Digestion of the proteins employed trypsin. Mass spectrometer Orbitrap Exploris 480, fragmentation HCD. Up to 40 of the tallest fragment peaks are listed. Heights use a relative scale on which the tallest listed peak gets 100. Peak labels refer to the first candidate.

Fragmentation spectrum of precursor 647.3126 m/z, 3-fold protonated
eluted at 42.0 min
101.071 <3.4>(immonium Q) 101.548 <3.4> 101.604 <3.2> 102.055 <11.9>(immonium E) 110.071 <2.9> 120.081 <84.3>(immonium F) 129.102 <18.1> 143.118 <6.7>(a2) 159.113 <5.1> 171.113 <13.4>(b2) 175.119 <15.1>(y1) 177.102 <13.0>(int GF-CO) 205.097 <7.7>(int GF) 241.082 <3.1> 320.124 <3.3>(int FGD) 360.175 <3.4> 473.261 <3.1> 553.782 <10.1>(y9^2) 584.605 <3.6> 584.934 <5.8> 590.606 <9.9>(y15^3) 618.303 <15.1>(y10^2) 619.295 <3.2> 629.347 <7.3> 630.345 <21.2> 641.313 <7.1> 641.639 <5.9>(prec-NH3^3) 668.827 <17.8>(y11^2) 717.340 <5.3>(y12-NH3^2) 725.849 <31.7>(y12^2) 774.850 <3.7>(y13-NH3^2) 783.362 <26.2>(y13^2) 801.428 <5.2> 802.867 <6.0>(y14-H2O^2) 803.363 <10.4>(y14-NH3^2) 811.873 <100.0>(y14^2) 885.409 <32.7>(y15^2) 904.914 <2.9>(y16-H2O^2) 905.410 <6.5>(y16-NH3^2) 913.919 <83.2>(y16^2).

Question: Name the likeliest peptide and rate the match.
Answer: LGFGDNTETTQTSRQER
How sure: near certain, 99%